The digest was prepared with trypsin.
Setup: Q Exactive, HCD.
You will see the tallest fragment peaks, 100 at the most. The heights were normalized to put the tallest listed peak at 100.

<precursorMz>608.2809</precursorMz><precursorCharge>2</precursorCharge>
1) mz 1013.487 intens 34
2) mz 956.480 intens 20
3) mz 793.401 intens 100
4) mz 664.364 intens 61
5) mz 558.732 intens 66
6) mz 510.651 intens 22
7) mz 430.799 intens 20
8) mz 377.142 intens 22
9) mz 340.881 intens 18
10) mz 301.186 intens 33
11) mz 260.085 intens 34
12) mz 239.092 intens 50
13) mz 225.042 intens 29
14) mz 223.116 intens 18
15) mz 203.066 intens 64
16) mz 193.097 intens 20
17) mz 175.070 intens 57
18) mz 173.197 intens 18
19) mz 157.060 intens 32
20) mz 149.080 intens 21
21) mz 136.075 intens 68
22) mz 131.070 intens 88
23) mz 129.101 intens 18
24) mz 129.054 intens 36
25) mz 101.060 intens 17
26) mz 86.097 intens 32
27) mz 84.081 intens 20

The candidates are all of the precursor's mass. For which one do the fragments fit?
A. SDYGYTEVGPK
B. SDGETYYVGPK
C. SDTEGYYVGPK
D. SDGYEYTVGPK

D, sequence SDGYEYTVGPK. A count of matched b and y ions gives 4 for A, 5 for B, 3 for C and 7 for D.

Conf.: high
Assigned peaks: {"y7": 793.401, "Y immonium": 136.075, "b2": 203.066, "y6": 664.364, "a2": 175.070, "y9": 1013.487, "b3": 260.085, "y3": 301.186, "y8": 956.480, "K-17 immonium": 84.081, "y1-18": 129.101}